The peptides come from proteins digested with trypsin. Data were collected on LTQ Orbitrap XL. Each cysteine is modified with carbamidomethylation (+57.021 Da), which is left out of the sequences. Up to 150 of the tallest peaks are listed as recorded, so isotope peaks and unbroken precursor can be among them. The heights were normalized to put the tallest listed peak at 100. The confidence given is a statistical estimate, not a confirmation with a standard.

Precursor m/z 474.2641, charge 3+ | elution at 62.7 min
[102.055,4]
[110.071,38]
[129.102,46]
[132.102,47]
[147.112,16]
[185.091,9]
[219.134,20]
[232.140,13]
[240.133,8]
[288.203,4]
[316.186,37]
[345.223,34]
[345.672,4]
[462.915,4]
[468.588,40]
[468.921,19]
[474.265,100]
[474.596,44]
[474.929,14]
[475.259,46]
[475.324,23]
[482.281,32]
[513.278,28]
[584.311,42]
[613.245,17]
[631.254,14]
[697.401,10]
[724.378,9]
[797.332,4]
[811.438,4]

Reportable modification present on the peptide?
No, nothing to report.

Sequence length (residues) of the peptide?
The peptide is 12 residues long.

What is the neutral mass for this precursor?
The m/z less the proton mass (1.00728), all multiplied by 3, is 1419.770 Da.

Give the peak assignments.
E immonium 102.06, H immonium 110.07, y2 232.14, y3 345.22, precursor-NH3+++ 468.59, precursor-NH3+++ M+1 468.92, precursor+++ 474.27, precursor+++ M+1 474.60, precursor+++ M+2 474.93, y4 482.28, b4 513.28, b5 584.31, b6 697.40, y6 724.38, b7 811.44

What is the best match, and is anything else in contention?
1. RLNEALNQHLGR - almost certain, 99%

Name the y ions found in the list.
y2, y3, y4 and y6.